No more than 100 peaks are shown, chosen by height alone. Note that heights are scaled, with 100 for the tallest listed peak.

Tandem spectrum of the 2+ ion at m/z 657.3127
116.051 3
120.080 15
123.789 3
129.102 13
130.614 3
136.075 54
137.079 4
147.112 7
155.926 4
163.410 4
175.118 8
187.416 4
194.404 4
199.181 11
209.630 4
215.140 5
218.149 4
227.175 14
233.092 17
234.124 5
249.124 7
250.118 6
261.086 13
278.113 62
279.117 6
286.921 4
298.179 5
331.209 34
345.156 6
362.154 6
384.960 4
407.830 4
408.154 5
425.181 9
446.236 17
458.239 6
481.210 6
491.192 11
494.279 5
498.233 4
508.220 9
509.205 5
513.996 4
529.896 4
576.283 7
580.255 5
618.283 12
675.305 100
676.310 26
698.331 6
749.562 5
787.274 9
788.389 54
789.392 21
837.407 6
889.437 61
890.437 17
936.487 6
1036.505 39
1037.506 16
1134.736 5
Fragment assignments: 175.118 y1; 331.209 y3; 446.236 y4; 618.283 y6; 675.305 y7; 788.389 y8; 889.437 y9; 1036.505 y10; 278.113 b2; 425.181 b3; 261.086 b2-NH3; 408.154 b3-NH3; 508.220 b4-H2O; 509.205 b4-NH3; 250.118 a2; 215.140 internal TI; 249.124 internal FT; 120.080 imm F; 136.075 imm Y; 137.079 imm Y 13C; 279.117 b2 13C; 676.310 y7 13C; 789.392 y8 13C; 890.437 y9 13C; 1037.506 y10 13C
Proposed sequence: YNFTIGGDDGVR
Reliability: 99%
Modifications: none | Intensity explained: 74% | Protein: PA14 domain-containing protein (Fjoh_0806, A5FLT6) | Organism: Flavobacterium johnsoniae | Precursor neutral mass: 1312.611 Da | Order not fixed by the main ion series: Y1-N2, G7-D8, G10-V11

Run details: The sample under study is from Flavobacterium johnsoniae UW101. Sample conditions: strain: UW101; extract: SDS-PAGE gel bands, trypsin digest. Enzyme: trypsin. MS/MS acquired on Orbitrap Fusion Lumos.